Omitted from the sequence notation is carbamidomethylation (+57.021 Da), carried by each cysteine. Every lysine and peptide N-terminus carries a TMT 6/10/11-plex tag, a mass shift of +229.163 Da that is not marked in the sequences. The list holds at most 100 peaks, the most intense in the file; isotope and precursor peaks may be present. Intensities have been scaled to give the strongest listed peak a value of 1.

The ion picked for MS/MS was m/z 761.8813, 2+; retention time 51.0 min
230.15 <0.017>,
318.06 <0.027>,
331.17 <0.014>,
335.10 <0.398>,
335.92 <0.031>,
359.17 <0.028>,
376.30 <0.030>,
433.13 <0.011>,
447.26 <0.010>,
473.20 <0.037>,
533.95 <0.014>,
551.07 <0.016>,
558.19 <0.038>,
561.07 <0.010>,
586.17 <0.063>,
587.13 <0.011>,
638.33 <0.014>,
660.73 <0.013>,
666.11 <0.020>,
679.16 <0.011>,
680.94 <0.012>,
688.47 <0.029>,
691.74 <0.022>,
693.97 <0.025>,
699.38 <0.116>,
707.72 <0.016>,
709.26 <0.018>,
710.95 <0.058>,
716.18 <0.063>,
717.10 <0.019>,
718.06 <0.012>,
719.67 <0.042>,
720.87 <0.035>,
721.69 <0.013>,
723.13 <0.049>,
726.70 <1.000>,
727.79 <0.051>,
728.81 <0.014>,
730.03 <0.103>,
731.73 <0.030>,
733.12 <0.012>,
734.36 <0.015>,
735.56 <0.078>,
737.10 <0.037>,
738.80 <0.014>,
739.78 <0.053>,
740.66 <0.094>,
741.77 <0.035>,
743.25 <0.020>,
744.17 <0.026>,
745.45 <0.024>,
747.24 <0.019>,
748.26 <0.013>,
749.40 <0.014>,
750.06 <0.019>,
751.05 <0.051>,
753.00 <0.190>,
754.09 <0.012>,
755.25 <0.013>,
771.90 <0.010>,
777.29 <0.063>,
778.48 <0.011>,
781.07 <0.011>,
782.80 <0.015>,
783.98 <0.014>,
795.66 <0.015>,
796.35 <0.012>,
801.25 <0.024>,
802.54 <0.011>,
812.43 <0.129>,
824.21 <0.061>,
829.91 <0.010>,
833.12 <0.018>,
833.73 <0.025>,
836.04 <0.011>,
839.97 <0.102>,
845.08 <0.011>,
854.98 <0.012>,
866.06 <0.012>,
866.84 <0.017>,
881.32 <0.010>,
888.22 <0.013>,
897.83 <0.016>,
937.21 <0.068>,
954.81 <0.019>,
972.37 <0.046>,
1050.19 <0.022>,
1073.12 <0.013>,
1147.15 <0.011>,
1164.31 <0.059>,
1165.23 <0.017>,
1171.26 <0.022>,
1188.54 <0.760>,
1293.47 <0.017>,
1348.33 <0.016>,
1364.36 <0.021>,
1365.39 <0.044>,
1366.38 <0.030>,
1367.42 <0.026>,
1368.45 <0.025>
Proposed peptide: ENILLCTDCR (99%)
Intensity explained: 40%
Bond coverage: 7 of 9
Protein match: Arginine-glutamic acid dipeptide repeats protein (Rere, Q80TZ9)
Location: 524-533
Marked peaks: 335.10 (y2 +CR) | 824.21 (y6) | 937.21 (y7 +L) | 1164.31 (y9 +NI) | 359.17 (b1 +E) | 473.20 (b2 +N) | 586.17 (b3 +I) | 699.38 (b4 +L) | 812.43 (b5 +L) | 972.37 (b6 +C) | 1188.54 (b8 +TD) | 318.06 (y2-NH3) | 558.19 (a3) | 753.00 (prec-H2O²⁺) | 587.13 (b3 iso1) | 1165.23 (y9 iso1)

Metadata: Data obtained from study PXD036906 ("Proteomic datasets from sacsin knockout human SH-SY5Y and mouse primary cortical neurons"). The sample material stems from Mus musculus. Proteolysis was carried out with trypsin. Ions fragmented via CID. MS2 resolution: low (0.5 m/z tolerance).